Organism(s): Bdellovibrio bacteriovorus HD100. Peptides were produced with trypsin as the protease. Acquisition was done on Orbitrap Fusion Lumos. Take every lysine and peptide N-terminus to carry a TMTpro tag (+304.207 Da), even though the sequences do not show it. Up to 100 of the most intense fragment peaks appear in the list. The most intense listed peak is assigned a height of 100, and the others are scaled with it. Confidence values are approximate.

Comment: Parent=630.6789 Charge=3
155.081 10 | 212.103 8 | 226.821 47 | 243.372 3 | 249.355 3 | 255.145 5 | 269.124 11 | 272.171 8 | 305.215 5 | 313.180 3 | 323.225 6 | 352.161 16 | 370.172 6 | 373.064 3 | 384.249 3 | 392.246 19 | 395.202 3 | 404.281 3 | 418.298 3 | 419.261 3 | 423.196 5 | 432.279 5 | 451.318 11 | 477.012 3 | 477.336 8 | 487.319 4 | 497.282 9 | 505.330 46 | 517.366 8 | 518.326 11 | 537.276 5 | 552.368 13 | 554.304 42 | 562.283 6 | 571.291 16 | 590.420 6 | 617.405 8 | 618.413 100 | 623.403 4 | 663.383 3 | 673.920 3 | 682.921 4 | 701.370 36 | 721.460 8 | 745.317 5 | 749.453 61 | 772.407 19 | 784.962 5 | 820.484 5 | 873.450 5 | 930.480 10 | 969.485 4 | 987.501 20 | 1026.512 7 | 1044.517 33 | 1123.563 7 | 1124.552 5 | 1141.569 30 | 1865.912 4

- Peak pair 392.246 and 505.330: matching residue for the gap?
  The gap amounts to 113.084; the matching residue is leucine or isoleucine (L/I) at residue mass 113.084.

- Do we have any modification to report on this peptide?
  Negative.

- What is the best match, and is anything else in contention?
  SILMPGGGTAFGPQPR
ID confidence: 99%
Runners-up: -

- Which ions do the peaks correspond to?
  155.081 (PG internal) | 212.103 (PGG internal) | 255.145 (y2-NH3) | 269.124 (PGGG internal) | 272.171 (y2) | 305.215 (whole tag) | 370.172 (PGGGT internal) | 392.246 (b1) | 477.336 (a2) | 487.319 (b2-H2O) | 497.282 (y4) | 505.330 (b2) | 537.276 (y5-NH3) | 554.304 (y5) | 562.283 (y12-H2O 2+) | 571.291 (y12 2+) | 590.420 (a3) | 618.413 (b3) | 701.370 (y6) | 721.460 (a4) | 749.453 (b4) | 772.407 (y7) | 873.450 (y8) | 930.480 (y9) | 969.485 (y10-H2O) | 987.501 (y10) | 1026.512 (y11-H2O) | 1044.517 (y11) | 1123.563 (y12-H2O) | 1124.552 (y12-NH3) | 1141.569 (y12)

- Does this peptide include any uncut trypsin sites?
  The peptide contains none.

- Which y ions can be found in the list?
  y2, y4, y5, y6, y7, y8, y9, y10, y11 and y12.

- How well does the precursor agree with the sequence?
  The theoretical value, m/z 630.6791, yields a relative error of -0.3 ppm.

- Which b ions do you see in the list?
  b1, b2, b3 and b4.